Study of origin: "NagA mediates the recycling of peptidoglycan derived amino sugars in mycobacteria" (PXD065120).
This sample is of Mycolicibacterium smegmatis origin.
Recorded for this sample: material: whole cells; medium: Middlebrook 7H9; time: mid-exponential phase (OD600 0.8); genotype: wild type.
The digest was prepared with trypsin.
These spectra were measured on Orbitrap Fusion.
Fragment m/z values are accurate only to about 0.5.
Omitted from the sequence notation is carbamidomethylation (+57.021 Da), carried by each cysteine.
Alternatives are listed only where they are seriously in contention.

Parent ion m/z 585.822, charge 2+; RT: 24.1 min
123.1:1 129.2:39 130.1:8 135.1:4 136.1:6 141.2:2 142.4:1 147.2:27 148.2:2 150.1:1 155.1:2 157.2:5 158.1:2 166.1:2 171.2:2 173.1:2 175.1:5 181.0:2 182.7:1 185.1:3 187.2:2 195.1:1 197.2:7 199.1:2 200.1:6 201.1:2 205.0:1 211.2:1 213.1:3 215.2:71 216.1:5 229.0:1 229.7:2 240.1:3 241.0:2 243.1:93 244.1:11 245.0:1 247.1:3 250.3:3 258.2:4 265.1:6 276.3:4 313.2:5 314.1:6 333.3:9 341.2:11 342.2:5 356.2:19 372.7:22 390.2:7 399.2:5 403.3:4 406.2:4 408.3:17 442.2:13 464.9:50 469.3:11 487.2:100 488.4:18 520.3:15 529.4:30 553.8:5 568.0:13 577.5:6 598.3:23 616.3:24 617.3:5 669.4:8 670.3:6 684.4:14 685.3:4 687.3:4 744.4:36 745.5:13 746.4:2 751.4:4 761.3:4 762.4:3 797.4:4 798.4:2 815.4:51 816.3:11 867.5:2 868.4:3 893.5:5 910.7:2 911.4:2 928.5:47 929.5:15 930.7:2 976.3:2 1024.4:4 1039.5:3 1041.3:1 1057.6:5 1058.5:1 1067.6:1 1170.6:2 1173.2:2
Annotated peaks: y1-H2O at 129.2, y1 at 147.2, a2 at 215.2, b2 at 243.1, y2-H2O at 258.2, y2 at 276.3, y3 at 333.3, b3 at 356.2, y7++ at 372.7, y4 at 390.2, a4 at 399.2, y8++ at 408.3, y9++ at 464.9, y5-H2O at 469.3, y5 at 487.2, y5 13C at 488.4, y10-H2O++ at 520.3, y10++ at 529.4, y6-H2O at 598.3, y6 at 616.3, y6 13C at 617.3, b6 at 684.4, b6 13C at 685.3, y7 at 744.4, y7 13C at 745.5, y8-H2O at 797.4, y8 at 815.4, y8 13C at 816.3, y9 at 928.5, y9 13C at 929.5, b10 at 1024.4, y10-H2O at 1039.5, y10 at 1057.6, y10 13C at 1058.5
Best hit: LELAKEPGGEK, high
Elemental formula: C51H87N13O18
Explained intensity: 77%
Backbone bonds with an ion: 10 of 10
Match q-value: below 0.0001
From protein: Propionyl-CoA carboxylase beta chain (MSMEG_6391, A0R616)
Precursor neutral mass: 1169.629 Da